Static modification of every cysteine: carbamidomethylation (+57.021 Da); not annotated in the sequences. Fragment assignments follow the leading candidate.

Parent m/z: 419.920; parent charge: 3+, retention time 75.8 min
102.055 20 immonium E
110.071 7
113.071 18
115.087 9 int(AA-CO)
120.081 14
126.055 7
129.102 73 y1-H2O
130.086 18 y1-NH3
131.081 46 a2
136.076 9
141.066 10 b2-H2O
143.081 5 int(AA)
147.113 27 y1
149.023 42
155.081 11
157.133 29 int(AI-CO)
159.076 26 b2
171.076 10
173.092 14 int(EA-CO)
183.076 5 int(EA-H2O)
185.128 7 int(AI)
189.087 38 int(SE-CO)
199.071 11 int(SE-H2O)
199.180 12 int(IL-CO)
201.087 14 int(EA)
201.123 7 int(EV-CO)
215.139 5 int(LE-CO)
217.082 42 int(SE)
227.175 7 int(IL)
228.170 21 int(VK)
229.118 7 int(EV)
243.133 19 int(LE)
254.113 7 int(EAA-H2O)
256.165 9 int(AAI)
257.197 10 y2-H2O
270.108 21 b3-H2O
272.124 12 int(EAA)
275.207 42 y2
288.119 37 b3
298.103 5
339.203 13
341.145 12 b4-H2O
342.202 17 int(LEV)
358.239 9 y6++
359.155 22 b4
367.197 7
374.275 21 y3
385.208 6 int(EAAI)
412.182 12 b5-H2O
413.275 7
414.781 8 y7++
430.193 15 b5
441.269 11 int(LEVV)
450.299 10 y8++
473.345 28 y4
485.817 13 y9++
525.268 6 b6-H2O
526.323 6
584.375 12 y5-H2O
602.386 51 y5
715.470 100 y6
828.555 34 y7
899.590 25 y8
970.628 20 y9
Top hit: ASEAAILEVVKK - very high
Bonds covered: 10 of 11
Observed mass: 1256.738 Da

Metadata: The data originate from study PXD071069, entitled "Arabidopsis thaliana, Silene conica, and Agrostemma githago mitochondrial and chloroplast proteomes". The protein sample was treated with trypsin for digestion. Spectra were recorded on Q Exactive HF using HCD fragmentation.